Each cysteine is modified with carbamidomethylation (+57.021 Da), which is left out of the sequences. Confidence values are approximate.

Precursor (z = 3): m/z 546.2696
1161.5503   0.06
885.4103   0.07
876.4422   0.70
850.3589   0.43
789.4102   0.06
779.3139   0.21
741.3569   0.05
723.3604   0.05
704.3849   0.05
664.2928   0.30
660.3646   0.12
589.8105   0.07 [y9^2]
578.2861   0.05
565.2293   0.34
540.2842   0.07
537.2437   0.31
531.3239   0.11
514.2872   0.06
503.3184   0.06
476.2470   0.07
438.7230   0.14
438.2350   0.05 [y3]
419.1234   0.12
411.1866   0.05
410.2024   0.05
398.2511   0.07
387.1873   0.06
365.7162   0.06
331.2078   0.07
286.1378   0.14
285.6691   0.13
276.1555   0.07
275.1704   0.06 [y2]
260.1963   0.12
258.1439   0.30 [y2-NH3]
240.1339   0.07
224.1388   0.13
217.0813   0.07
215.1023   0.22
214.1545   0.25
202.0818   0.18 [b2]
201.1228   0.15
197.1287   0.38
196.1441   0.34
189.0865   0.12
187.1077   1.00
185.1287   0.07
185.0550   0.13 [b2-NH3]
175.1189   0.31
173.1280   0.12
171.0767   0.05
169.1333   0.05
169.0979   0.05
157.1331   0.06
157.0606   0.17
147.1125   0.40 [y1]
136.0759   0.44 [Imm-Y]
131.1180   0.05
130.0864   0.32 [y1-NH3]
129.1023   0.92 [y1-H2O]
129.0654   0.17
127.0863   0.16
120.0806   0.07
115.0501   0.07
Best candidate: SNEQENRVEIYQK (prob. 90%)
Mods: none; Molecular formula: C68H109N21O26; Monoisotopic mass: 1635.7853 Da; Explained intensity: 26%; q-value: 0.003; Organism: Dreissena polymorpha; Measured neutral mass: 1635.787 Da; Residues the ladder does not order: S1-N2, E3-Q4, E5-I10

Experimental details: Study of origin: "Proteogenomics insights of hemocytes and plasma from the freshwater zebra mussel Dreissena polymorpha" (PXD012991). In terms of species, the sample is from Dreissena polymorpha. The proteins were cleaved with trypsin. The spectra were recorded on Q Exactive.